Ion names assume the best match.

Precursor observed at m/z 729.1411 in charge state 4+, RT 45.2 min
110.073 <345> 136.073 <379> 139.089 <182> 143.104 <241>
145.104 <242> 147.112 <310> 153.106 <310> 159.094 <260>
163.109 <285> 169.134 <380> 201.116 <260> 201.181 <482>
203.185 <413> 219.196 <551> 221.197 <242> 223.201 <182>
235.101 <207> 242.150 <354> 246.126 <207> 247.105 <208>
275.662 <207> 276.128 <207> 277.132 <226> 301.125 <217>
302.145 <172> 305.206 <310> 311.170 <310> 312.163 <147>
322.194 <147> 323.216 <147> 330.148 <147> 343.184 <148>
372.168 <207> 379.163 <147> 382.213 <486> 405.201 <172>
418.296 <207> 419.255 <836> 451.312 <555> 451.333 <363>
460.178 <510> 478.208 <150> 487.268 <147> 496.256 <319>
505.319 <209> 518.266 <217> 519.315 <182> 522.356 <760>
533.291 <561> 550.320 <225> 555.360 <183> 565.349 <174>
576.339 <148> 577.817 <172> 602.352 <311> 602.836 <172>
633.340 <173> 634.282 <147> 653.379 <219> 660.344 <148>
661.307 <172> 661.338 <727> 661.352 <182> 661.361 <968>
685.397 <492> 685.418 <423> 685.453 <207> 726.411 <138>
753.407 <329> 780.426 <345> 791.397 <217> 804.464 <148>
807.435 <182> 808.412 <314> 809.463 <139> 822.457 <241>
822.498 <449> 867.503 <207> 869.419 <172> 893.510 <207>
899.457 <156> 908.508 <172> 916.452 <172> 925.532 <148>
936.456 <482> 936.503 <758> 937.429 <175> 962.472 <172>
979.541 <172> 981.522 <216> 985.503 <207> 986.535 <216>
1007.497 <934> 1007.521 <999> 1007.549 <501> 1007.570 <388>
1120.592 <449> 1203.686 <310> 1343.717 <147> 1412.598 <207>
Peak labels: {"110.073": "imm H", "136.073": "imm Y", "311.170": "internal PVN", "372.168": "internal AHY", "419.255": "b1", "451.312": "y1", "505.319": "y2-NH3", "518.266": "y11+++", "522.356": "y2", "533.291": "b2", "602.352": "y8++", "661.361": "b3", "685.418": "y3", "780.426": "a4", "791.397": "b4-NH3", "804.464": "y4-H2O", "808.412": "b4", "893.510": "y5", "936.503": "b5", "1007.521": "b6", "1007.549": "y6", "1120.592": "b7", "1203.686": "y8", "1343.717": "b9-H2O"}
Suggested sequence: [iTRAQ8plex]-NNQFQALLQYADPVNAHYAK[iTRAQ8plex], probability 0.99
Formula: C118[13C]14H201N35[15N]2O37; Calculated monoisotopic mass: 2912.5394 Da; Error: -1.4 ppm; Bonds covered: 14 of 19; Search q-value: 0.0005; Source protein: RRM domain-containing protein (PTBP3, A0ABI7WFX2); Stretches of unproven order: L8-Q9, Y10-D12, P13-V14, A16-H17

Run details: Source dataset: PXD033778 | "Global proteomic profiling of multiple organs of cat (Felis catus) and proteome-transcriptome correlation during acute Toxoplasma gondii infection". Source organism: Felis catus. Experimental condition: time: 7 days post-infection. Digestion of the proteins employed trypsin. MS used: TripleTOF 5600.